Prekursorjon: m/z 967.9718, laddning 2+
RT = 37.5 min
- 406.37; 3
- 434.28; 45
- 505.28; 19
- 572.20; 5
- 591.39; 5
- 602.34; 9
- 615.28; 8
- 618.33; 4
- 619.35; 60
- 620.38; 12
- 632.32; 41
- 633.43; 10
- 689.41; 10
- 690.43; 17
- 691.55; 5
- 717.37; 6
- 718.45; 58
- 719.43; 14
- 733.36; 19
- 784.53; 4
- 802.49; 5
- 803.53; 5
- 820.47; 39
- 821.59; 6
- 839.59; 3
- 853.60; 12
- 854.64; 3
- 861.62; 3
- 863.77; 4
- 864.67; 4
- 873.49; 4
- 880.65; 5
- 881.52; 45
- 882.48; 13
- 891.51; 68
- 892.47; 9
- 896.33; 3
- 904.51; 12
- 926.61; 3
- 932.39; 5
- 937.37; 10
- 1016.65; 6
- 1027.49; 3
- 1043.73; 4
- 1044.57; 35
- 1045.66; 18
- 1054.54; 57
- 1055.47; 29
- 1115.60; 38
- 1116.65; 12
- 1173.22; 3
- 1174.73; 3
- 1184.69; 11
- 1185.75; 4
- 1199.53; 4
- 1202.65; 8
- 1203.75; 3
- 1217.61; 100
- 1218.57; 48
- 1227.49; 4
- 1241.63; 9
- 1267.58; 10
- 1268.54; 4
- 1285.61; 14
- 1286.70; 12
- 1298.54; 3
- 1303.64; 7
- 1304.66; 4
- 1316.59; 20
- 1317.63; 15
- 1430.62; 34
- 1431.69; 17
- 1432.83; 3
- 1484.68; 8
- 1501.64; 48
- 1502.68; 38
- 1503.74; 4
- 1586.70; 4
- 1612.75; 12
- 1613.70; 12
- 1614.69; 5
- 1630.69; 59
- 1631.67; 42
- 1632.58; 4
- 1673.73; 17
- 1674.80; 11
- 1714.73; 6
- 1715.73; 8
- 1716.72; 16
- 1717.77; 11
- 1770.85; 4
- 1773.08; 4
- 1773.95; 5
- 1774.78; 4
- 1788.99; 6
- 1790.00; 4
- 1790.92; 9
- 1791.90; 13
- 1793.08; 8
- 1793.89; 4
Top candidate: [+304.2054]-EANVYYASTPSGESR
Chance of being right: 99%
Formula: C76[13C]7H127N22[15N]O30
Monoisotopic mass: 1933.9324 Da
Bond coverage: 10 of 14
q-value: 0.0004
From protein: Serine/threonine-protein kinase RIO1 (Riok1, A0A0G2K5L3)
Location: 189-203
Residues whose order the peaks leave open: P10-E13, S14-R15
Interpreted peaks: 632.32 = y6 | 733.36 = y7 +T | 820.47 = y8 +S | 891.51 = y9 +A | 1054.54 = y10 +Y | 1217.61 = y11 +Y | 1316.59 = y12 +V | 1430.62 = y13 +N | 1501.64 = y14 +A | 434.28 = b1 +[+304.2054]-E | 505.28 = b2 +A | 619.35 = b3 +N | 718.45 = b4 +V | 881.52 = b5 +Y | 1044.57 = b6 +Y | 1115.60 = b7 +A | 1202.65 = b8 +S | 1303.64 = b9 +T | 1673.73 = b13 | 615.28 = y6-NH3 | 802.49 = y8-H2O | 873.49 = y9-H2O | 1199.53 = y11-H2O | 1298.54 = y12-H2O | 1484.68 = y14-NH3 | 602.34 = b3-NH3 | 1027.49 = b6-NH3 | 1184.69 = b8-H2O | 1285.61 = b9-H2O | 406.37 = a1 | 591.39 = a3 | 690.43 = a4 | 1016.65 = a6 | 620.38 = b3 iso1 | 633.43 = y6 iso1 | 719.43 = b4 iso1 | 821.59 = y8 iso1 | 882.48 = b5 iso1 | 892.47 = y9 iso1 | 1045.66 = b6 iso1 | 1055.47 = y10 iso1 | 1116.65 = b7 iso1 | 1203.75 = b8 iso1 | 1218.57 = y11 iso1 | 1304.66 = b9 iso1 | 1317.63 = y12 iso1 | 1431.69 = y13 iso1 | 1502.68 = y14 iso1 | 1674.80 = b13 iso1

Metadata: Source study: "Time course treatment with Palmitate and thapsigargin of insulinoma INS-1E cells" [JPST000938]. Sample species: Rattus rattus. Proteolysis was carried out with trypsin. Run on LTQ Orbitrap Velos, fragmented with CID. Low-resolution MS/MS; allow 0.5 m/z on fragment masses.